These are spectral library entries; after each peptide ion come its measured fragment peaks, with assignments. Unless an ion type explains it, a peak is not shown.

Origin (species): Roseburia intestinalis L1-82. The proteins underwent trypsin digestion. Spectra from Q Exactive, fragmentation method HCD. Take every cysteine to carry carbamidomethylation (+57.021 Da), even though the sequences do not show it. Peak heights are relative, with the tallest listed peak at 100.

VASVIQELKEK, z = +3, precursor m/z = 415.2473
(86.097) 100.0 immonium L/I
(101.071) 6.0 immonium Q
(102.056) 3.4 immonium E
(129.102) 43.5 y1-H2O
(130.086) 12.5 y1-NH3
(131.082) 6.0 internal AS-CO
(143.118) 83.9 a2
(147.113) 18.8 y1
(159.076) 6.8 internal AS
(159.113) 63.3 internal SV-CO
(169.097) 5.3 internal SV-H2O
(171.113) 38.2 b2
(185.165) 14.6 internal VI-CO
(187.108) 30.4 internal SV
(213.159) 6.8 internal VI
(240.134) 31.2 b3-H2O
(242.150) 14.8 internal IQ
(242.186) 5.7 internal LK
(258.108) 7.0 internal QE
(258.145) 20.6 b3
(276.155) 9.3 y2
(353.219) 4.0 internal ELK-H2O
(371.193) 8.3 internal IQE
(371.229) 4.1 internal ELK
(379.210) 3.8 y6-NH3^2
(404.250) 13.6 y3
(444.264) 15.5 y7^2
(517.335) 12.0 y4
(537.313) 6.3 y9^2
(563.827) 3.8 y10-H2O^2
(572.833) 4.6 y10^2
(628.368) 3.9 y5-H2O
(646.377) 19.0 y5
(756.424) 6.8 y6-H2O
(757.409) 14.7 y6-NH3
(774.435) 25.8 y6
(887.520) 27.1 y7
(986.587) 3.6 y8
ID confidence: firm, 99%

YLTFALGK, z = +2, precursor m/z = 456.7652
(74.061) 2.0 immonium T
(84.081) 8.7 immonium K-NH3
(86.097) 43.1 immonium L/I
(120.081) 7.5 immonium F
(129.102) 11.9 y1-H2O
(130.086) 3.1 y1-NH3
(136.076) 100.0 immonium Y
(147.113) 6.3 y1
(186.124) 2.6 y2-H2O
(204.134) 18.1 y2
(215.139) 2.1 internal LT
(219.113) 2.0 internal FA
(221.128) 2.9 internal TF-CO
(249.124) 8.0 internal TF
(249.160) 40.7 a2
(277.154) 6.5 b2
(317.218) 10.6 y3
(320.160) 15.6 internal TFA
(388.255) 8.8 y4
(433.245) 2.1 internal LTFA
(535.324) 4.9 y5
(636.371) 16.1 y6
(749.456) 2.5 y7
ID confidence: firm, 99%

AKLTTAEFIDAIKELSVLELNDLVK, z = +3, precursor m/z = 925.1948
(197.128) 6.1 internal LT-H2O
(200.139) 100.0 b2
(215.139) 14.4 internal LT
(229.118) 7.6 internal ID
(230.077) 6.0 internal ND
(240.134) 15.4 internal KE-H2O
(243.134) 7.3 internal EL
(246.181) 34.9 y2
(258.146) 8.4 internal KE
(295.213) 45.3 b3-H2O
(296.199) 11.0 b3-NH3
(302.135) 7.3 internal TAE
(313.223) 45.2 b3
(343.161) 22.6 internal LND
(348.156) 6.8 internal AEF
(359.266) 22.0 y3
(371.228) 33.9 internal IKE
(403.183) 6.2 internal TTAE
(414.272) 18.2 b4
(474.293) 16.8 y4
(515.319) 7.5 b5
(588.335) 21.4 y5
(701.421) 37.9 y6
(766.427) 6.2 b14^2
(830.460) 32.1 y7
(862.470) 6.8 b8
(943.544) 44.9 y8
(975.547) 14.7 b9
(1042.614) 23.6 y9
(1090.580) 21.1 b10
(1129.646) 77.8 y10
(1161.609) 14.8 b11
(1231.178) 19.7 y22^2
(1242.739) 31.9 y11
(1274.703) 24.4 b12
(1287.714) 31.8 y23^2
(1371.777) 41.2 y12
(1499.868) 28.1 y13
(1500.858) 32.3 y13 isotope
(1612.950) 8.7 y14
(1799.004) 7.3 y16
ID confidence: firm, 99%

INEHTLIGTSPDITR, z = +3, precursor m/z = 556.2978
(141.066) 4.7 internal GT-H2O
(157.097) 5.3 internal SP-CO
(158.092) 4.6 y1-NH3
(159.076) 4.8 internal GT
(175.119) 21.3 y1
(185.092) 6.7 internal SP
(187.144) 7.4 internal TL-CO
(213.087) 13.3 internal PD
(215.139) 5.4 internal TL
(228.134) 12.4 b2
(239.114) 7.6 internal HT
(244.093) 4.2 internal NE
(259.140) 6.2 y2-NH3
(267.109) 6.8 internal EH
(276.167) 9.9 y2
(292.164) 4.5 y5-H2O^2
(301.169) 78.1 y5^2
(344.684) 10.0 y6^2
(389.251) 43.9 y3
(466.241) 4.7 a4
(482.200) 6.1 internal NEHT
(494.237) 7.3 b4
(504.277) 38.6 y4
(577.274) 16.0 b5-H2O
(584.303) 4.3 y5-NH3
(595.284) 28.2 b5
(601.331) 100.0 y5
(680.376) 9.1 a6
(688.363) 26.2 y6
(690.357) 18.2 b6-H2O
(708.367) 27.8 b6
(789.410) 6.9 y7
(821.453) 14.2 b7
(828.421) 8.5 y8-H2O
(846.431) 36.8 y8
(878.475) 5.8 b8
(959.519) 4.5 y9
(961.514) 5.8 b9-H2O
ID confidence: firm, 99%